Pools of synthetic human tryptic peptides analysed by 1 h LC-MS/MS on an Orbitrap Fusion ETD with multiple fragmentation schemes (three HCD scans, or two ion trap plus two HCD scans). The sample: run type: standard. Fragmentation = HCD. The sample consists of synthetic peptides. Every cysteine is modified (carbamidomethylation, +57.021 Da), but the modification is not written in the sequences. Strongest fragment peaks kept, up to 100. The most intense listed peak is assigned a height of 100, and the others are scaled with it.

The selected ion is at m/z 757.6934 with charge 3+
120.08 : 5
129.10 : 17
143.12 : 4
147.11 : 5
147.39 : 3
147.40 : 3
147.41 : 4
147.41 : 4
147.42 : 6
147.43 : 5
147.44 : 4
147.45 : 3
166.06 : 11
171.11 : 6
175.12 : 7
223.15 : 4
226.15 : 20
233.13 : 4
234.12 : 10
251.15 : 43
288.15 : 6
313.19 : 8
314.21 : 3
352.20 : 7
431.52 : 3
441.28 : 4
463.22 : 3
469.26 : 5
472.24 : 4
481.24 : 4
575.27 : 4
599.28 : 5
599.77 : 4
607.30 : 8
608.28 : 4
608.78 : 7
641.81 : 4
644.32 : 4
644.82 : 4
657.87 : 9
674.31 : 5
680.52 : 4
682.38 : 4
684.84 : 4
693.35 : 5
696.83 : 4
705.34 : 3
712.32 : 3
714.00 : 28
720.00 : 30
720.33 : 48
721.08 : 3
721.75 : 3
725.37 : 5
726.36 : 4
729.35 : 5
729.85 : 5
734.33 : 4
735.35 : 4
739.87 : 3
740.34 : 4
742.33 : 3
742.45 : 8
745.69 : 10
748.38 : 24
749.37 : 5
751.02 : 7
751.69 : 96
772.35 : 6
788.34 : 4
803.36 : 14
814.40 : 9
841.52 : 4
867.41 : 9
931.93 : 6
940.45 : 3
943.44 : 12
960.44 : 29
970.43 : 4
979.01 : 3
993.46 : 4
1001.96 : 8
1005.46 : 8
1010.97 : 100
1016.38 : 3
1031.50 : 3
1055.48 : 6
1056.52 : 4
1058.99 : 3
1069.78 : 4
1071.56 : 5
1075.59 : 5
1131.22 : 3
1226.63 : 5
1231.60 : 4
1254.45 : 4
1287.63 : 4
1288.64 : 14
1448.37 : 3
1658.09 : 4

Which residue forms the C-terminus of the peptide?
Arginine, symbol R.

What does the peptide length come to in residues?
Length: 18 residues.

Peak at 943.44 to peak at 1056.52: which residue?
The gap comes to 113.08. The residue that fits is leucine or isoleucine (L/I), residue mass 113.08.

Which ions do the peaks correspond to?
y1 +R 175.12 | y3 +FF 469.26 | y6 +CGK 814.40 | y7 +E 943.44 | y8 +I 1056.52 | y9++ +C 608.78 | y12++ +PYE 803.36 | y13++ +K 867.41 | y14++ +E 931.93 | y15++ +G 960.44 | y16++ +T 1010.97 | y16+++ 674.31 | y17+++ +H 720.00 | b2 +IH 251.15 | b3 +T 352.20 | b10++ 608.28 | y7-H2O++ 463.22 | y16-H2O++ 1001.96 | b10-H2O++ 599.28 | b10-NH3++ 599.77 | b12-H2O++ 720.33 | a2 223.15 | precursor-H2O+++ 751.69 | int(KP) 226.15 | imm F 120.08

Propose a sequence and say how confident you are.
IHTGEKPYECIECGKFFR (secure)